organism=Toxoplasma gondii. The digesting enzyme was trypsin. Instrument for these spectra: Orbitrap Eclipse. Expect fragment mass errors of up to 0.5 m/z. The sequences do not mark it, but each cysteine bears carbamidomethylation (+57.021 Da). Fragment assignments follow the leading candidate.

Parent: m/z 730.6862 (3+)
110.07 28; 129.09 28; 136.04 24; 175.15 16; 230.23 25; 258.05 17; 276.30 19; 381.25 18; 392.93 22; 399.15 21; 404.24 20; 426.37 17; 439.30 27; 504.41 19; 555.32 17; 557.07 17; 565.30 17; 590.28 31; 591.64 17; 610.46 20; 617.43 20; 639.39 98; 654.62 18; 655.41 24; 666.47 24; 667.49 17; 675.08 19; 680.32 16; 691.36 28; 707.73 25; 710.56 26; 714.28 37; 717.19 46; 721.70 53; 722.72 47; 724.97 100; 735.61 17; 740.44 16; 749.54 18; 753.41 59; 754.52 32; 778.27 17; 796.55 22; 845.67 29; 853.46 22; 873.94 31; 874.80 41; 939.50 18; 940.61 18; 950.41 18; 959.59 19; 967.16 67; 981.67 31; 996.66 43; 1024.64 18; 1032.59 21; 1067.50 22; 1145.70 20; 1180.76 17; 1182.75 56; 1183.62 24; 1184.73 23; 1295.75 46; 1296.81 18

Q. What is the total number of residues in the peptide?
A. Residues: 21.

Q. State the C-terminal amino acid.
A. The residue is arginine (R).

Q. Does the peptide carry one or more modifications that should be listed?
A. None.

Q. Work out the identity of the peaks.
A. 175.15 -> y1 | 276.30 -> y2 | 404.24 -> y3 | 590.28 -> y5 | 753.41 -> y6 | 939.50 -> y8 | 996.66 -> y9 | 1067.50 -> y10 | 1182.75 -> y11 | 1295.75 -> y12 | 717.19 -> y13++ | 845.67 -> y16++ | 873.94 -> y17++ | 967.16 -> y19++ | 258.05 -> b2 | 426.37 -> b4-H2O | 740.44 -> b8-H2O | 617.43 -> b13-H2O++ | 710.56 -> b15-H2O++ | 230.23 -> a2 | 724.97 -> precursor-H2O+++ | 110.07 -> immonium H | 136.04 -> immonium Y | 754.52 -> y6 iso1 | 1183.62 -> y11 iso1 | 1296.81 -> y12 iso1

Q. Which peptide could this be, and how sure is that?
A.
1. QESVGVSAHLDAGSVYADQTR 99%

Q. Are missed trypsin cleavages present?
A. It has none.